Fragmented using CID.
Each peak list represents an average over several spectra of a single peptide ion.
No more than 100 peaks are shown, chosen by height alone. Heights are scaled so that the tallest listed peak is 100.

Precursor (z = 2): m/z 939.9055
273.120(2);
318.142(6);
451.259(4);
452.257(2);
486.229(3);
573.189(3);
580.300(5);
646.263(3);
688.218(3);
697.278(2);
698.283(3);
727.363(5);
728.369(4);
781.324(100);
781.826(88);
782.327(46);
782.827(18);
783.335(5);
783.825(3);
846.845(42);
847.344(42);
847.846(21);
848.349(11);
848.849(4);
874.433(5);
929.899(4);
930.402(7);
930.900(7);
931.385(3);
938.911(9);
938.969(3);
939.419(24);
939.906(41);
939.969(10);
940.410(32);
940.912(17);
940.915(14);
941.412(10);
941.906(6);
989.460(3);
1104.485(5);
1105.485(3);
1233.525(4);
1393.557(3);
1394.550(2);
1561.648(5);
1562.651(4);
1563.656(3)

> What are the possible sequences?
{"SVMPAC[Carbamidomethyl]EDDFFEYLR": "firm, 99%"}

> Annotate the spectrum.
b3 (318.142), y3 (451.259), y3 iso1 (452.257), b5 (486.229), internal PAC[Carbamidomethyl]ED (573.189), y4 (580.300), b6 (646.263), internal PAC[Carbamidomethyl]EDD (688.218), y10++ (697.278), y5 (727.363), y5 iso1 (728.369), y12++ (781.324), y12++ iso1 (781.826), y12++ iso2 (782.327), y12++ iso3 (782.827), y13++ (846.845), y13++ iso1 (847.344), y13++ iso2 (847.846), y13++ iso3 (848.349), y6 (874.433), precursor-NH3++ (931.385), y7 (989.460), y8 (1104.485), y8 iso1 (1105.485), y9 (1233.525), y10 (1393.557), y10 iso1 (1394.550), y12 (1561.648), y12 iso1 (1562.651), y12 iso2 (1563.656)

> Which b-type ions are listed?
b3, b5 and b6.

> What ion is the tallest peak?
m/z 781.324 is identified as y12++, representing the last 12 residues (PACEDDFFEYLR), charge 2+.

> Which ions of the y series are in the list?
y3, y4, y5, y6, y7, y8, y9, y10, y12 and y13.